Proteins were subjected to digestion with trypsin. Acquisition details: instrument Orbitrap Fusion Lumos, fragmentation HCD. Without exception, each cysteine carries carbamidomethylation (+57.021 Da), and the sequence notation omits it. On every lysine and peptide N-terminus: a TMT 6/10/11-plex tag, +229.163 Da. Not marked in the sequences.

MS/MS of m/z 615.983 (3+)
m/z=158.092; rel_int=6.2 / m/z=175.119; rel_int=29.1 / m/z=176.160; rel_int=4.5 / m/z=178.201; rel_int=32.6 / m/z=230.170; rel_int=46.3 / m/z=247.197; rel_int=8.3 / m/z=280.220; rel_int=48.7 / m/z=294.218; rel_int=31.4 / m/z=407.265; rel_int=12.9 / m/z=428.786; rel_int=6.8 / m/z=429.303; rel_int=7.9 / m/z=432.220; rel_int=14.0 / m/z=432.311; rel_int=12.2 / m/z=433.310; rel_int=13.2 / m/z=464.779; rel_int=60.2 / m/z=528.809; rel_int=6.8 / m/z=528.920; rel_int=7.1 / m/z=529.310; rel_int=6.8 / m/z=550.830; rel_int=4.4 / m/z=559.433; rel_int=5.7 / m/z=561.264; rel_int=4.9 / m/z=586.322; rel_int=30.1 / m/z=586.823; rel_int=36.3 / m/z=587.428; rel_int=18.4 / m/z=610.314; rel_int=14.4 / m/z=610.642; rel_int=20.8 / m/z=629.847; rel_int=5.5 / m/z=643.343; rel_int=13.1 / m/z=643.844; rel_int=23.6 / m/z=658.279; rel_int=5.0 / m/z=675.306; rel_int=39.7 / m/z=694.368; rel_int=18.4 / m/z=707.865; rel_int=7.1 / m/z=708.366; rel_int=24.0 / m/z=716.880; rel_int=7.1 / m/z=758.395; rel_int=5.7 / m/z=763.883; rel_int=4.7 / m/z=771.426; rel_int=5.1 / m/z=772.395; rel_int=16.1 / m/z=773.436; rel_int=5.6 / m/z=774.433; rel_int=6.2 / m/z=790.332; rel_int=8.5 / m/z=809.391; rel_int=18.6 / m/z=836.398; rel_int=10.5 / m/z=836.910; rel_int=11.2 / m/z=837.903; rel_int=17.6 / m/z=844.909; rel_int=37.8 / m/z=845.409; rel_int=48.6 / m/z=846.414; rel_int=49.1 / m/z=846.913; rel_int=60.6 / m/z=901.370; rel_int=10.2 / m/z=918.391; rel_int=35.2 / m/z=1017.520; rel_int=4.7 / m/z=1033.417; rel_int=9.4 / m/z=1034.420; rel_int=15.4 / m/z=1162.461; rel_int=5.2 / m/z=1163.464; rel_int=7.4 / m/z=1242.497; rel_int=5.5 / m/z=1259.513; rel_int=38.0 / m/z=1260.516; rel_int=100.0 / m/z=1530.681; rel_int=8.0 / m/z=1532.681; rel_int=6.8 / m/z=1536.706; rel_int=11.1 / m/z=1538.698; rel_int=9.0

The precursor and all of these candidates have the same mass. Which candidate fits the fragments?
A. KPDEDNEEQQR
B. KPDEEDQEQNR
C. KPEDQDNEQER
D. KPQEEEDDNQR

Choice C, KPEDQDNEQER. Series b and y, matched ions: 10 for A, 9 for B, 17 for C and 7 for D.

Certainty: firm
Interpreted peaks: y1-NH3 (158.092), y1 (175.119), tag ion (230.170), b1(2+) (294.218), b3(2+) (407.265), y3 (432.220), b4(2+) (464.779), b5(2+) (528.809), b5(2+) 13C (529.310), a1 (559.433), y4 (561.264), b6(2+) (586.322), b6(2+) 13C (586.823), b1 (587.428), precursor-NH3(3+) (610.314), b7(2+) (643.343), y5-NH3 (658.279), y5 (675.306), b8(2+) (707.865), y6 (790.332), y7-NH3 (901.370), y7 (918.391), y8 (1033.417), y9 (1162.461), y9 13C (1163.464), y10-NH3 (1242.497), y10 (1259.513)